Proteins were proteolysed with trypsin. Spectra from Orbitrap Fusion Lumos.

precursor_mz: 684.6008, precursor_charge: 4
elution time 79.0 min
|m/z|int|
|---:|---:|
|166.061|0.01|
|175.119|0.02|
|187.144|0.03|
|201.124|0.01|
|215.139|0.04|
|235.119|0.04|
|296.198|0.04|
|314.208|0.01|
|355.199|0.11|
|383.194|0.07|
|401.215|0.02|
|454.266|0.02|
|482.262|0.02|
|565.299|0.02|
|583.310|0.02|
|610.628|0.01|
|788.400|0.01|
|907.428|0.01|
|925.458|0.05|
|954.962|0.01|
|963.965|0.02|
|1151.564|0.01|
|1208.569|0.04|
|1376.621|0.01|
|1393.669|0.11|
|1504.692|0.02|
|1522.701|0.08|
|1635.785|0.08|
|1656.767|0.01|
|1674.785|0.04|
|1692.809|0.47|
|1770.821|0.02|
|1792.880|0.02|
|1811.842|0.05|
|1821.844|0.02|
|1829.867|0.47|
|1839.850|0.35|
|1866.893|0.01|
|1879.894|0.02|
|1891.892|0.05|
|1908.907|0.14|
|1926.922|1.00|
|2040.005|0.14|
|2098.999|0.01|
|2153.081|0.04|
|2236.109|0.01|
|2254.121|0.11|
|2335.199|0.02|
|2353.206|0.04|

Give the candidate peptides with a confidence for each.
[-17.0265]-QTGLVTLLPHGLEGQGPEHSSGRPER, probability 99%

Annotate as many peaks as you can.
y1 (175.119), int(TL-28) (187.144), int(VT) (201.124), int(TL) (215.139), int(PH) (235.119), int(LVT-18) (296.198), int(LVT) (314.208), a4 (355.199), b4 (383.194), y3 (401.215), a5 (454.266), b5 (482.262), b6-18 (565.299), b6 (583.310), y17(3+) (610.628), y7 (788.400), y8 (925.458), y18-18(2+) (954.962), y18(2+) (963.965), y10 (1151.564), y11 (1208.569), y13-17 (1376.621), y13 (1393.669), y14-18 (1504.692), y14 (1522.701), y15 (1635.785), y16-18 (1674.785), y16 (1692.809), y17-18 (1811.842), y17 (1829.867), y18-18 (1908.907), y18 (1926.922), y19 (2040.005), y20 (2153.081), y21-18 (2236.109), y21 (2254.121), b23 (2335.199), y22 (2353.206)